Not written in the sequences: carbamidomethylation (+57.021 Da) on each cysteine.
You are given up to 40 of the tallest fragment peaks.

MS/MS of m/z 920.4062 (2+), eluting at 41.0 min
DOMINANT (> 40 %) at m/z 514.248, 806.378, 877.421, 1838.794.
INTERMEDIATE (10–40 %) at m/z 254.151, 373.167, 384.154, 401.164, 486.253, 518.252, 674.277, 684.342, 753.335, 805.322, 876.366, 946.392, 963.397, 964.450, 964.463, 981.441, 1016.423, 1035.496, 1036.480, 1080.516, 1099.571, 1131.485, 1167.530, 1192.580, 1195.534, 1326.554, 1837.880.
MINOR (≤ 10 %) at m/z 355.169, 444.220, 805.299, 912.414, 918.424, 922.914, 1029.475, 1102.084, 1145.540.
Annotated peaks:
* 401.16 = b4+
* 514.25 = b5+
* 518.25 = y10++
* 674.28 = b6+
* 805.32 = b7+
* 806.38 = y7+
* 876.37 = b8+
* 877.42 = y8+
* 963.40 = b9+
* 964.45 = y9+
* 1016.42 = b10-H2O+
* 1035.50 = y10+
* 1131.49 = b11+
* 1326.55 = y12+
Proposed sequence: N[Deamidated]GDLLCMASAPSFDANR (98%)
Modifications: deamidation on N1 | Matched intensity: 46% | From protein: Cell elongation specific D,D-transpeptidase (CCNA_01615, A0A0H3C8J0) | Location: 286-302 | Protein's organism: Caulobacter vibrioides | Neutral mass: 1838.798 Da | Order taken from the database: N1-L4, S12-R17

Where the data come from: Species: Caulobacter vibrioides NA1000. Sample conditions: strain: NA1000; material: whole cells. Enzyme: trypsin. These spectra were measured on timsTOF Pro.